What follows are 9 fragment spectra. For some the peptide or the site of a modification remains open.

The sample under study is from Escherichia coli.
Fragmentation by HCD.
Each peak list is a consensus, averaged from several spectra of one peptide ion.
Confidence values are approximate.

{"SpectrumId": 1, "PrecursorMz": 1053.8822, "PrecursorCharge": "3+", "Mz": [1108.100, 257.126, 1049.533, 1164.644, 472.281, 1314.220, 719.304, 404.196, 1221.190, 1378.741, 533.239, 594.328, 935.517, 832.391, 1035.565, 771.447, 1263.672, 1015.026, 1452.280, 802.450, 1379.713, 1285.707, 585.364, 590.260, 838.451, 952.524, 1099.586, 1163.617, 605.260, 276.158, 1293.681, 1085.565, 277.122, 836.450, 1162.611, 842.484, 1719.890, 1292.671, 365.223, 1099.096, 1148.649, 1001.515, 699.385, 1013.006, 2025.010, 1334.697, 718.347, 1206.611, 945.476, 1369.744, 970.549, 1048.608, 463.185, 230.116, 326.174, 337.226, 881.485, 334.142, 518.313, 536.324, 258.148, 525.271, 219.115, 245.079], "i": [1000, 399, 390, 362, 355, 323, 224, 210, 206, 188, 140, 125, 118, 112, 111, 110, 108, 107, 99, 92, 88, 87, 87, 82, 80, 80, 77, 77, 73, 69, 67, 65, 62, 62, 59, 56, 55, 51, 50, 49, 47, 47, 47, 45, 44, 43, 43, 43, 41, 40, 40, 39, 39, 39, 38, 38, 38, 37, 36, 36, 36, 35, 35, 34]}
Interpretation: (carb)-AAAFEGELIPASQIDRLATLPTYEEAIAR [highly likely]
Modifications: carbamylation on the N-terminus
What each peak is: {"y9": 1049.533, "y9²⁺": 525.271, "y10": 1162.611, "y11": 1263.672, "y12": 1334.697, "y14²⁺": 802.450, "y20²⁺": 1108.100, "y21²⁺": 1164.644, "y22²⁺": 1221.190, "y23²⁺": 1285.707, "y24²⁺": 1314.220, "y25²⁺": 1378.741, "y26²⁺": 1452.280, "b3": 257.126, "b4": 404.196, "b5": 533.239, "b6": 590.260, "b7": 719.304, "b8": 832.391, "b9": 945.476, "y20-H2O²⁺": 1099.096, "y20-NH3²⁺": 1099.586, "y25-H2O²⁺": 1369.744, "b24-NH3²⁺": 1292.671, "internal AF": 219.115, "internal FE": 277.122, "internal FEG": 334.142, "internal FEGE": 463.185, "y10+i": 1163.617}

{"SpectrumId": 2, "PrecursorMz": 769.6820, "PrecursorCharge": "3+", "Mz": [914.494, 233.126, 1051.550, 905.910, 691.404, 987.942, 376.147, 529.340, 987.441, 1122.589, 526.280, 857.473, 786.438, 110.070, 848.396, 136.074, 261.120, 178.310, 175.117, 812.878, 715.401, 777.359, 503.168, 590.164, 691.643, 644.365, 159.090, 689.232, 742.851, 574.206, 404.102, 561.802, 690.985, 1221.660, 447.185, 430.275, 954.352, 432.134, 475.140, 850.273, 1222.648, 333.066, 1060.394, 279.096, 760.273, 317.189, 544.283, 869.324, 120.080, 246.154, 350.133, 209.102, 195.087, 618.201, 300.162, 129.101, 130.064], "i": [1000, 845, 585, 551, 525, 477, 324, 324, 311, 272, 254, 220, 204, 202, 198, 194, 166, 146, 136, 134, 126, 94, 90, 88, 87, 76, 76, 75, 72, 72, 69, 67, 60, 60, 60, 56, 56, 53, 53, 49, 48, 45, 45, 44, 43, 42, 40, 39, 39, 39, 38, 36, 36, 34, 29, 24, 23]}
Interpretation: M(ox)SPYDAACAGCVAHGAAADVLAAR [highly likely]
Modifications: oxidation on M1
What each peak is: {"y1": 175.117, "y2": 246.154, "y3": 317.189, "y4": 430.275, "y5": 529.340, "y6": 644.365, "y7": 715.401, "y8": 786.438, "y9": 857.473, "y10": 914.494, "y11": 1051.550, "y11²⁺": 526.280, "y12": 1122.589, "y12²⁺": 561.802, "y13": 1221.660, "y22³⁺": 691.643, "y3-NH3": 300.162, "internal HG": 195.087, "internal AH": 209.102, "internal PY-CO": 233.126, "internal PY": 261.120, "internal YD": 279.096, "internal YDA": 350.133, "internal PYD": 376.147, "internal PYDA": 447.185, "imm. H": 110.070, "imm. Y": 136.074, "y13+i": 1222.648}

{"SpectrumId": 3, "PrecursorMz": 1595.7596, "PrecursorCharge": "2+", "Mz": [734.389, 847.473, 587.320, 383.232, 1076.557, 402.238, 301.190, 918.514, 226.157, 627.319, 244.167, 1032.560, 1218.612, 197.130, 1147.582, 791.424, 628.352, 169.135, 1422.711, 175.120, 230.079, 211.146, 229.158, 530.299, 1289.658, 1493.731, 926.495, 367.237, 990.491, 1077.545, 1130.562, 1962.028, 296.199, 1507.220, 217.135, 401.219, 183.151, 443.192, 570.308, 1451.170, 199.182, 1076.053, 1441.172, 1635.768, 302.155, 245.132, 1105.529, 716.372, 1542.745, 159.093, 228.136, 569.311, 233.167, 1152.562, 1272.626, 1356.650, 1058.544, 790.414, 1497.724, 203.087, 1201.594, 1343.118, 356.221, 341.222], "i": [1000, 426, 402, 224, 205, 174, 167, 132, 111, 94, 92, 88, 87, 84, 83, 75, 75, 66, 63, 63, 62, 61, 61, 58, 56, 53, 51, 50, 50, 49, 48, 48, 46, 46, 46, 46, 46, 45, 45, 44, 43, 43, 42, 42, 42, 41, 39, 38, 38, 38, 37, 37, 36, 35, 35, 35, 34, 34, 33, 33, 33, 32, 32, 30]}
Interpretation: YSIGGGHVLHMM(ox)C(cam)DLTIAADNAIFGQTGPK [more likely than not] or YSIGGGHVLHM(ox)MC(cam)DLTIAADNAIFGQTGPK [less likely]
Too few site-determining ions to place the modification firmly.
What each peak is, taking the likeliest candidate: {"y2": 244.167, "y3": 301.190, "y4": 402.238, "y5": 530.299, "y6": 587.320, "y7": 734.389, "y8": 847.473, "y9": 918.514, "y10": 1032.560, "y11": 1147.582, "y12": 1218.612, "y13": 1289.658, "b11": 1152.562, "y2-H2O": 226.157, "y6-H2O": 569.311, "y7-H2O": 716.372, "y11-NH3": 1130.562, "y12-NH3": 1201.594, "y13-NH3": 1272.626, "internal IGG": 228.136, "internal DN": 230.079}

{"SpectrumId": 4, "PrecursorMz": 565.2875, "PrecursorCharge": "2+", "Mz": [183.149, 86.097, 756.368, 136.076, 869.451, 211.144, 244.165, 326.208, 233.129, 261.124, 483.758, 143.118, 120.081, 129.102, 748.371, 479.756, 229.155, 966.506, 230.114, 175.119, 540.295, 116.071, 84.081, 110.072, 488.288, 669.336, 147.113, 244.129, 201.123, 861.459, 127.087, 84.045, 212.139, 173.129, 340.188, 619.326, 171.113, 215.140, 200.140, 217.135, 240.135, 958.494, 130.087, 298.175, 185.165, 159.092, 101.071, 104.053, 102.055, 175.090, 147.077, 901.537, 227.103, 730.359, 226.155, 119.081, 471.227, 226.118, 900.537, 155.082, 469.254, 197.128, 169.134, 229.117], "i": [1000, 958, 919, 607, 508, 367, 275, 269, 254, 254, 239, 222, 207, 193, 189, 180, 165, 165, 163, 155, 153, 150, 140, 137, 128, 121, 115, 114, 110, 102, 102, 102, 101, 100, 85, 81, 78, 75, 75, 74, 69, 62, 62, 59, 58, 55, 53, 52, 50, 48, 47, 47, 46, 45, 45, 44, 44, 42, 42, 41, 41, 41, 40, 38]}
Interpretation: YPISEAFFR [almost certain]
Modifications: none
What each peak is: {"y1": 175.119, "y3": 469.254, "y4": 540.295, "y5": 669.336, "y6": 756.368, "y7": 869.451, "y8": 966.506, "y8²⁺": 483.758, "b2": 261.124, "a2": 233.129, "internal IS-CO": 173.129, "internal PI-CO": 183.149, "internal IS": 201.123, "internal PI": 211.144, "internal PIS": 298.175, "imm. E-H2O": 84.045, "imm. L/I": 86.097, "imm. E": 102.055, "imm. F": 120.081, "imm. Y": 136.076}

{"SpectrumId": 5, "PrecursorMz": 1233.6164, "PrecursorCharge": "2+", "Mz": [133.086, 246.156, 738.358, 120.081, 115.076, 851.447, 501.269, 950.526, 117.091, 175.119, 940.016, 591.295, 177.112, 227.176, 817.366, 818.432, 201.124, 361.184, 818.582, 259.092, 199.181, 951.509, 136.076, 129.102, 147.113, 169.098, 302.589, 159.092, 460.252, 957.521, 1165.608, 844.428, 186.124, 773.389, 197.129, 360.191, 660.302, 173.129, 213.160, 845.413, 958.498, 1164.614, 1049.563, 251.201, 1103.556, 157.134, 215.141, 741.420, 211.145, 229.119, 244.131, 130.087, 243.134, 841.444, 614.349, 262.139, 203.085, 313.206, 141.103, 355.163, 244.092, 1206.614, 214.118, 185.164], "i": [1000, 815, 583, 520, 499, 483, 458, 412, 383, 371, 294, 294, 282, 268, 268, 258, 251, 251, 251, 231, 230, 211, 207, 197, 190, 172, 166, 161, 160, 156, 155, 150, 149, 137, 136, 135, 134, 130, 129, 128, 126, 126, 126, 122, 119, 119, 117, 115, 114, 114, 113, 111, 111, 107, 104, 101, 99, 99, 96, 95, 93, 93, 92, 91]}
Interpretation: M(ox)AEQSLLAIEEADVVLFMVDAR [highly likely]
Modifications: oxidation on M1
What each peak is: {"y1": 175.119, "y2": 246.156, "y3": 361.184, "y4": 460.252, "y5": 591.295, "y6": 738.358, "y7": 851.447, "y8": 950.526, "y9": 1049.563, "y10": 1164.614, "imm. F": 120.081, "y10+i": 1165.608}

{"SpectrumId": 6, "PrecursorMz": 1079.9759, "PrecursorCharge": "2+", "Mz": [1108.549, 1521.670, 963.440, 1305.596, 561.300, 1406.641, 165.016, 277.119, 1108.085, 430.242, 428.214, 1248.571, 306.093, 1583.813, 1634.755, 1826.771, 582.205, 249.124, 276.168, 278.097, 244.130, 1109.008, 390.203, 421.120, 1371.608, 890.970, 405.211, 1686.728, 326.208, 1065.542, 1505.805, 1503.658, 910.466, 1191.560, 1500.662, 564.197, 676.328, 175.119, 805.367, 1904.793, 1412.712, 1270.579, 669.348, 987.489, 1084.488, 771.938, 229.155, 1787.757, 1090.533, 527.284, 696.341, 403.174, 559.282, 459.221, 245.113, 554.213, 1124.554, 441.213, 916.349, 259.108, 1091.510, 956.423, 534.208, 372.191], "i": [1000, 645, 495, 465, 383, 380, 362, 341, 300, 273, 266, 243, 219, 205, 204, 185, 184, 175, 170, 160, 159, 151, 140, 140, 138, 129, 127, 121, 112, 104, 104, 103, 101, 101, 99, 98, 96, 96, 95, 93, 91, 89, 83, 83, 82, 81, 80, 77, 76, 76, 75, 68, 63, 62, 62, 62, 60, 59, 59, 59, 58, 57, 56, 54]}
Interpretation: EFIC(diox)IDTGGIDGTEDGVETR [almost certain]
Modifications: dioxidation on C4
What each peak is: {"y1": 175.119, "y2": 276.168, "y3": 405.211, "y5": 561.300, "y6": 676.328, "y7": 805.367, "y9": 963.440, "y11": 1191.560, "y12": 1248.571, "y13": 1305.596, "y14": 1406.641, "y15": 1521.670, "y16": 1634.755, "b2": 277.119, "b3": 390.203, "y15-H2O": 1503.658, "b2-H2O": 259.108, "b3-H2O": 372.191, "a2": 249.124}

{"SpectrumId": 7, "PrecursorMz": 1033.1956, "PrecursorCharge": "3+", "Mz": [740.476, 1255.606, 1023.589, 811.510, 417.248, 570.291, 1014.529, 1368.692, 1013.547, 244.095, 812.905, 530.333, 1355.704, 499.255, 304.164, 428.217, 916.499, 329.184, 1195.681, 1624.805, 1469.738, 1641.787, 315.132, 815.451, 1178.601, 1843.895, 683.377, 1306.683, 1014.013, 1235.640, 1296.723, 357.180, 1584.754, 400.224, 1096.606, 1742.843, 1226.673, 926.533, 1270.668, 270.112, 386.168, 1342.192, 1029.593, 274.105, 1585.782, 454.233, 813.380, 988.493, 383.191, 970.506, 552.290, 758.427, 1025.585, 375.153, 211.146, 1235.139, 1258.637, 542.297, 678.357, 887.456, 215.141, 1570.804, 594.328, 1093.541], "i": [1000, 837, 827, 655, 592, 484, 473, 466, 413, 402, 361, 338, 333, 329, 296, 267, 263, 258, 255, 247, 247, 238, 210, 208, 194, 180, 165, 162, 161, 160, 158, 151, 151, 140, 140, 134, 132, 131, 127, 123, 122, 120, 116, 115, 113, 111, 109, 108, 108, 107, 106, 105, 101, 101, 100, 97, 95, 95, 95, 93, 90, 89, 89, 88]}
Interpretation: AGDIAAAIGLKDVTTGDT(ox)LC(cam)DPDAPIILER [almost certain]
Modifications: oxidation on T18 and carbamidomethylation on C20
What each peak is: {"y2": 304.164, "y3": 417.248, "y4": 530.333, "y6": 740.476, "y7": 811.510, "y8": 926.533, "y9": 1023.589, "b3": 244.095, "b4": 357.180, "b5": 428.217, "b6": 499.255, "b7": 570.291, "b8": 683.377, "b12": 1096.606, "b13": 1195.681, "b14": 1296.723, "y3-NH3": 400.224, "a4": 329.184, "a7": 542.297, "internal PI": 211.146, "internal TGD": 274.105, "internal TTGD": 375.153}

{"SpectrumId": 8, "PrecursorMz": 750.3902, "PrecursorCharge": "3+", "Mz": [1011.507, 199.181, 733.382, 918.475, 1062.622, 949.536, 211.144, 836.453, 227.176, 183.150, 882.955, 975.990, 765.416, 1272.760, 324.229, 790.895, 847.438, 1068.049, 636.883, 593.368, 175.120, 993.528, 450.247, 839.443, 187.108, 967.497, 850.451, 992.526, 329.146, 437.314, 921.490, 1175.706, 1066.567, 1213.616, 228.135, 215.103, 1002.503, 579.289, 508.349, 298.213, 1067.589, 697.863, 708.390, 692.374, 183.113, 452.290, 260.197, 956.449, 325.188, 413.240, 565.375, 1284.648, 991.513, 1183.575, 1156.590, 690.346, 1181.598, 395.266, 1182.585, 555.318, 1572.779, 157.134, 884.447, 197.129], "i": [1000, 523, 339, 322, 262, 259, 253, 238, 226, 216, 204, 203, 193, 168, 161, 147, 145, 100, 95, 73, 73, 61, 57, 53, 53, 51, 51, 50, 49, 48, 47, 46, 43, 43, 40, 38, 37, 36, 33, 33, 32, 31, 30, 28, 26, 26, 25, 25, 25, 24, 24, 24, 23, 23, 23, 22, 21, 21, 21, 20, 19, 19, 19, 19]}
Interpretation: IIADAAIDAGR(cit)DVQFIEQFR [almost certain]
Modifications: citrullination on R11
What each peak is: {"y1": 175.120, "y3": 450.247, "y4": 579.289, "y5": 692.374, "y6": 839.443, "y7": 967.497, "y8": 1066.567, "y9": 1181.598, "b2": 227.176, "b3": 298.213, "b4": 413.240, "b6": 555.318, "b8-H2O": 765.416, "b9-H2O": 836.453, "a2": 199.181, "internal ADAA": 329.146, "y9+i": 1182.585, "y9+2i": 1183.575}

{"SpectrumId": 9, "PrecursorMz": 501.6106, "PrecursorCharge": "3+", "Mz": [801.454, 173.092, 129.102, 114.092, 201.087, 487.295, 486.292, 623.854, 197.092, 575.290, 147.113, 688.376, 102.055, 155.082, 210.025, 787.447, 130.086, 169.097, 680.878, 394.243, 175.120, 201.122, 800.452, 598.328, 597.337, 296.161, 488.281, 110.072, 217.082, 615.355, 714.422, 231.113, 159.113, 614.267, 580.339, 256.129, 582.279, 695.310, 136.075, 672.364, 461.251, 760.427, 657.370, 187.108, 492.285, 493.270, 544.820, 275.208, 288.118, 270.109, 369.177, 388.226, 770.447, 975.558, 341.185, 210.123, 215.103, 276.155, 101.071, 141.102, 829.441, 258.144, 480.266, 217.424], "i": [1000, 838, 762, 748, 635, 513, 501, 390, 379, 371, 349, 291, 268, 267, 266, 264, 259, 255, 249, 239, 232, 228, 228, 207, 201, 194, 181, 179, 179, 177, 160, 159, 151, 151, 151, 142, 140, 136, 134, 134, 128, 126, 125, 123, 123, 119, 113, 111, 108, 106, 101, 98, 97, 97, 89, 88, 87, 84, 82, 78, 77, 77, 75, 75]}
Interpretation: (carb)-VNSALSKDEQIKK [almost certain]
Modifications: carbamylation on the N-terminus
What each peak is: {"y1": 147.113, "y2": 275.208, "y6": 760.427, "y8": 975.558, "y8²⁺": 488.281, "y9²⁺": 544.820, "y10²⁺": 580.339, "y11²⁺": 623.854, "y12²⁺": 680.878, "y1-H2O": 129.102, "y1-NH3": 130.086, "y12-NH3²⁺": 672.364, "imm. Q": 101.071, "imm. E": 102.055}